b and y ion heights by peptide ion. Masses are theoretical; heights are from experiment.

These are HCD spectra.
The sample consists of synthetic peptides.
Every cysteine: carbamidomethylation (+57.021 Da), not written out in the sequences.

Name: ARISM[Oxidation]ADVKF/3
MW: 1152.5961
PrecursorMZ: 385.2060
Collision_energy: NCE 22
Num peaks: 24
166.086 100 y_1+
214.634 5 b_4++
228.146 10 b_2+
254.642 2 y_4++
288.152 23 b_5++
290.160 6 y_5++
294.181 28 y_2+
323.671 8 b_6++
341.230 13 b_3+
363.678 7 y_6++
381.184 8 b_7++
393.250 45 y_3+
407.194 3 y_7++
428.262 46 b_4+
463.736 2 y_8++
494.766 58 b_9++
508.277 55 y_4+
541.787 4 y_9++
575.297 45 b_5+
579.314 65 y_5+
646.334 8 b_6+
726.349 3 y_6+
761.361 6 b_7+
860.429 6 b_8+

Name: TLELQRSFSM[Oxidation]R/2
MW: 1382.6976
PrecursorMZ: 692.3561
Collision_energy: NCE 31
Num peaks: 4
175.119 100 y_1+
215.139 100 b_2+
344.182 67 b_3+
520.769 33 y_8++

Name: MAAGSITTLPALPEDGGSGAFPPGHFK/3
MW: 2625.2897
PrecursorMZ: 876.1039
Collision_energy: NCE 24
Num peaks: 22
203.085 13 b_2+
274.122 13 b_3+
294.181 7 y_2+
418.175 9 b_5+
531.260 7 b_6+
682.367 77 y_6+
750.349 77 y_15++
806.891 12 y_16++
829.436 22 y_7+
846.439 14 b_9+
890.936 100 y_18++
947.478 23 y_19++
957.494 12 y_9+
998.002 16 y_20++
1048.526 53 y_21++
1105.068 24 y_22++
1148.584 8 y_23++
1158.569 11 y_12+
1177.095 12 y_24++
1212.613 12 y_25++
1273.596 8 y_13+
1499.691 34 y_15+

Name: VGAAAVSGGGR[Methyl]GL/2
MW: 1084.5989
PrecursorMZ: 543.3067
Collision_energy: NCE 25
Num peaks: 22
157.097 4 b_2+
228.134 12 b_3+
299.171 13 b_4+
358.706 1 y_8++
370.208 42 b_5+
416.262 2 y_4+
429.743 2 y_10++
449.249 4 b_11++
465.262 2 y_11++
469.277 24 b_6+
473.283 7 y_5+
477.759 2 b_12++
493.773 2 y_12++
530.305 35 y_6+
556.309 4 b_7+
613.330 1 b_8+
617.337 100 y_7+
716.405 49 y_8+
787.442 29 y_9+
858.479 8 y_10+
929.516 2 y_11+
986.538 3 y_12+

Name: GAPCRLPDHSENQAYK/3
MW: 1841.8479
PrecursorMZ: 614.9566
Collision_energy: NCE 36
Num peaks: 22
129.066 29 b_2+
147.113 66 y_1+
310.176 45 y_2+
381.213 20 y_3+
488.728 32 y_8++
502.740 11 b_9++
542.250 7 b_5+
594.768 11 y_10++
610.777 9 b_11++
623.315 20 y_5+
651.310 9 y_11++
655.334 11 b_6+
667.799 100 b_12++
731.828 32 b_13++
752.357 23 y_6+
767.347 28 b_14++
809.376 9 y_13++
839.389 54 y_7+
857.902 54 y_14++
867.414 61 b_8+
976.448 19 y_8+
1004.473 10 b_9+

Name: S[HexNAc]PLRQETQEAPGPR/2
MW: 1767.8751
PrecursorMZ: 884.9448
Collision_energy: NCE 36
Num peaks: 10
426.246 46 y_4+
497.283 100 y_5+
626.326 9 y_6+
691.363 14 y_12++
855.432 14 y_8+
914.458 10 b_6+
984.474 9 y_9+
1112.533 44 y_10+
1272.607 44 b_9+
1343.644 9 b_10+

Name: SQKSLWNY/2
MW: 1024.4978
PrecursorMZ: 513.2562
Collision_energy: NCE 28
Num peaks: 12
182.081 100 y_1+
216.098 28 b_2+
296.124 26 y_2+
344.193 6 b_3+
365.698 6 b_6++
422.719 14 b_7++
431.225 4 b_4+
482.203 4 y_3+
544.309 17 b_5+
730.388 30 b_6+
810.414 37 y_6+
844.431 28 b_7+

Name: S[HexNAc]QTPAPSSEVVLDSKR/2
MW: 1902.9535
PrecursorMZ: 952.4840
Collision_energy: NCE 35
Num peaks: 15
175.119 24 y_1+
390.246 47 y_3+
505.273 8 y_4+
608.830 100 y_11++
618.357 10 y_5+
644.349 10 y_12++
692.875 27 y_13++
717.425 9 y_6+
816.494 30 y_7+
1032.568 11 y_9+
1119.600 24 y_10+
1216.653 93 y_11+
1287.690 10 y_12+
1384.743 67 y_13+
1485.791 9 y_14+